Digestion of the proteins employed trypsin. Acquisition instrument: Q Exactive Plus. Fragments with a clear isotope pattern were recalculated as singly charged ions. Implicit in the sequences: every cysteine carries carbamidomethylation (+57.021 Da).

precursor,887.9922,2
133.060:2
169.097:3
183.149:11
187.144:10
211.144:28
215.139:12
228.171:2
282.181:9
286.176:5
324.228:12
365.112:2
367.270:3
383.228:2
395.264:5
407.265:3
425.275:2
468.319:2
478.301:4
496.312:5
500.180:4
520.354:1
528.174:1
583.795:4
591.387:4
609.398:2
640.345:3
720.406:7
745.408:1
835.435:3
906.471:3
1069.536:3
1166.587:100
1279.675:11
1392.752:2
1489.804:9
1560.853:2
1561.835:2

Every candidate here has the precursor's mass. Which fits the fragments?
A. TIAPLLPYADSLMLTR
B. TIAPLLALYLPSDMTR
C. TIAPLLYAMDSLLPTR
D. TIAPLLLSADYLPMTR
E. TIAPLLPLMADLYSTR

Candidate A, TIAPLLPYADSLMLTR.

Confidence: 0.99
Peak identities: 169.10 -> internal AP; 183.15 -> internal PL-CO; 187.14 -> a2; 211.14 -> internal PL; 215.14 -> b2; 282.18 -> internal IAP; 286.18 -> b3; 324.23 -> internal PLL; 383.23 -> b4; 395.26 -> internal IAPL; 468.32 -> a5; 478.30 -> b5-H2O; 496.31 -> b5; 583.80 -> y10 2+; 591.39 -> b6-H2O; 609.40 -> b6; 640.35 -> y11 2+; 720.41 -> y6; 745.41 -> y13 2+; 835.44 -> y7; 906.47 -> y8; 1069.54 -> y9; 1166.59 -> y10; 1279.68 -> y11; 1392.75 -> y12; 1489.80 -> y13; 1560.85 -> y14